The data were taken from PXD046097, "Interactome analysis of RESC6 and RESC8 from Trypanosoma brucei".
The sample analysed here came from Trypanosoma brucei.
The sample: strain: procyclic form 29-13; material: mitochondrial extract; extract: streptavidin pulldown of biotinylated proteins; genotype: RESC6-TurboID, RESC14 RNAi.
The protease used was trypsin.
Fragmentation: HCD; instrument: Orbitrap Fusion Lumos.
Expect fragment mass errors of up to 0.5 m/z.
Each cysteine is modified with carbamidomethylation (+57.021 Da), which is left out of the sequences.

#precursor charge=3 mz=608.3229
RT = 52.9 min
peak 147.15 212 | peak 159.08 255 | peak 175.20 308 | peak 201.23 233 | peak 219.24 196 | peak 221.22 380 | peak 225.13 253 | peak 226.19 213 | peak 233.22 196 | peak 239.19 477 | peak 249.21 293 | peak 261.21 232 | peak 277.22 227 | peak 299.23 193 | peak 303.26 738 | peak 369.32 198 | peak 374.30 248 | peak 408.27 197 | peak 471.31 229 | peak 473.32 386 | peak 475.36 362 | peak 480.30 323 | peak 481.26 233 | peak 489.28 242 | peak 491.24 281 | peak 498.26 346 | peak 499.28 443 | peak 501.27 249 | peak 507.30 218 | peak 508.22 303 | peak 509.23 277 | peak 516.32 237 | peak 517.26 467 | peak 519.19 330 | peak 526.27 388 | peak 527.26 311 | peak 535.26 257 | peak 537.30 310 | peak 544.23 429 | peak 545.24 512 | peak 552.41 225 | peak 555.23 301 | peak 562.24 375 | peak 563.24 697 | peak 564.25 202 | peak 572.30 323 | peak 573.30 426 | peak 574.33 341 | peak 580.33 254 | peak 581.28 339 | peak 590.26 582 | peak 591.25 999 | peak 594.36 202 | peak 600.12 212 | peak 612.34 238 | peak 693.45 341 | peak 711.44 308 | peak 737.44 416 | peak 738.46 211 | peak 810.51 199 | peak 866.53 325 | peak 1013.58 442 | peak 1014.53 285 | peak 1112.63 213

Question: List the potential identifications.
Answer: HTPYLVVFEYVGDKR
Reliability: 99%
Runners-up: nothing close

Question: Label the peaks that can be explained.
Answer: y1 = 175.20; b2 = 239.19; y2 = 303.26; y6++ = 369.32; a4 = 471.31; y4 = 475.36; b4 = 499.28; y8++ = 507.30; b9++ = 544.23; b5-H2O = 594.36; b5 = 612.34; b6-H2O = 693.45; b6 = 711.44; y6 = 737.44; y6 M+1 = 738.46; b7 = 810.51; y7 = 866.53; y8 = 1013.58; y8 M+1 = 1014.53; y9 = 1112.63

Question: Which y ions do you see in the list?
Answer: y1, y2, y4, y6, y7, y8 and y9.

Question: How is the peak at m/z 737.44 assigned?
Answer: The signal at m/z 737.44 corresponds to y6, namely the last 6 residues (YVGDKR), charge 1+.

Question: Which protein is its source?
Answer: Cytosolic leucyl aminopeptidase, putative (Tb08.28F14.550, Q57W67), residues 288 to 302.